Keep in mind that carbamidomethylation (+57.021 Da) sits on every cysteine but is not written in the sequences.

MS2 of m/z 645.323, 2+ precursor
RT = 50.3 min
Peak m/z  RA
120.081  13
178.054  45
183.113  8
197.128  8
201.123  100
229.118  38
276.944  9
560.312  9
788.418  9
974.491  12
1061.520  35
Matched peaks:
560.312: y4
788.418: y6
974.491: y8
1061.520: y9
229.118: b2
201.123: a2
Peptide call: DLSDADIWNLK [90%]
Mods: none
Monoisotopic mass: 1288.6299 Da
Cleavages seen: 4 of 10
Organism: Amycolatopsis mediterranei
Measured neutral mass: 1288.631 Da
Residues the ladder does not order: D1-L2, D4-A5, D6-I7, W8-K11

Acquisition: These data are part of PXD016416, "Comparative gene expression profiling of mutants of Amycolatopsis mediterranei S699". The origin of the sample is Amycolatopsis mediterranei S699. Sample conditions: material: cells. Proteins were cut into peptides with trypsin. The spectra were recorded on Q Exactive.